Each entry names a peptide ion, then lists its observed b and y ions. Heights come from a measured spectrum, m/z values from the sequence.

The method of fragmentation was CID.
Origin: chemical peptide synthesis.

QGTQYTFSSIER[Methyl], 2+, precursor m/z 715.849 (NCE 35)
{287.135, 5} "b3"
{318.177, 23} "y2"
{376.701, 2} "y6++"
{415.194, 15} "b4"
{427.224, 3} "y7++"
{431.261, 14} "y3"
{508.756, 2} "y8++"
{518.293, 33} "y4"
{572.785, 9} "y9++"
{578.257, 8} "b5"
{605.325, 60} "y5"
{623.309, 11} "y10++"
{651.820, 10} "y11++"
{679.305, 18} "b6"
{752.394, 60} "y6"
{826.373, 13} "b7"
{853.441, 100} "y7"
{913.405, 2} "b8"
{1000.437, 1} "b9"
{1016.505, 57} "y8"
{1113.521, 12} "b10"
{1144.563, 15} "y9"
{1242.564, 18} "b11"
{1245.611, 6} "y10"
{1302.632, 2} "y11"

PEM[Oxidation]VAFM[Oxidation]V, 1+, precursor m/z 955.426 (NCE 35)
{374.138, 17} "b3"
{412.190, 5} "y3"
{473.206, 18} "b4"
{483.227, 3} "y4"
{544.244, 38} "b5"
{582.296, 6} "y5"
{691.312, 82} "b6"
{729.331, 15} "y6"
{838.347, 100} "b7"
{858.374, 1} "y7"

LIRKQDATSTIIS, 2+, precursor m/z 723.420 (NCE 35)
{227.175, 2} "b2"
{383.277, 9} "b3"
{413.251, 1} "b7++"
{463.775, 3} "b8++"
{507.291, 5} "b9++"
{511.371, 5} "b4"
{520.298, 9} "y5"
{532.285, 2} "y10++"
{557.814, 12} "b10++"
{610.336, 2} "y11++"
{614.356, 90} "b11++"
{621.345, 2} "y6"
{639.430, 13} "b5"
{670.898, 100} "b12++"
{692.383, 3} "y7"
{754.457, 16} "b6"
{825.494, 9} "b7"
{926.542, 10} "b8"
{1013.574, 4} "b9"
{1063.563, 2} "y10"
{1114.621, 9} "b10"
{1227.706, 5} "b11"

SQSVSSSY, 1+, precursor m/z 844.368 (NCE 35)
{269.113, 6} "y2"
{303.130, 9} "b3"
{356.145, 18} "y3"
{402.198, 31} "b4"
{443.177, 25} "y4"
{489.230, 44} "b5"
{542.246, 32} "y5"
{576.262, 41} "b6"
{629.278, 91} "y6"
{663.294, 100} "b7"